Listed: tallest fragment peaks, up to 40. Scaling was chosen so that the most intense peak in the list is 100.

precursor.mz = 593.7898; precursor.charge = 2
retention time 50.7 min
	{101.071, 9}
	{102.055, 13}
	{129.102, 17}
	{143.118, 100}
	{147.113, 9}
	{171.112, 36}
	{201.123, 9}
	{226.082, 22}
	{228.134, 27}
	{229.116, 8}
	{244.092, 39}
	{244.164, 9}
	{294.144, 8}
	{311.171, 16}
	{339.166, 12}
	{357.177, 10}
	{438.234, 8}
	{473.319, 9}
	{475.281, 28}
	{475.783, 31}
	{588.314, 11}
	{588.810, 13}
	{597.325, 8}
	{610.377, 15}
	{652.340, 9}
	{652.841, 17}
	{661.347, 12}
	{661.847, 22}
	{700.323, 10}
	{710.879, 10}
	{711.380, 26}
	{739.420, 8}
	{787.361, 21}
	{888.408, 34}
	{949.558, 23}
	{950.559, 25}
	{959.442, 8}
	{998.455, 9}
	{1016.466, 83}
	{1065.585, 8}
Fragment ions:
147.113	y1 +K
438.234	y3 +QY
700.323	y5 +FD
787.361	y6 +S
888.408	y7 +T
959.442	y8 +A
1016.466	y9 +G
171.112	b2 +AV
228.134	b3 +G
129.102	y1-H2O
998.455	y9-H2O
143.118	a2
101.071	Imm-Q
Call: AVGATSFDQYK
Probability: 0.99
Runners-up: none close
Elemental formula: C53H79N13O18; Theoretical neutral mass: 1185.5666 Da; Explained intensity: 47%; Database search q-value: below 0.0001; Precursor neutral mass: 1185.565 Da; Stretches of unproven order: A1-V2, F7-D8, Q9-Y10
Further peaks fit a co-eluting peptide: ENIVEQDPLEHGIRK (3+), giving b2 244.092, b3 357.177, y4 473.319, y5 610.377, y6 739.420, y8 949.558

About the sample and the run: Enzyme: trypsin. Fragmentation: HCD; instrument: Orbitrap Exploris 480.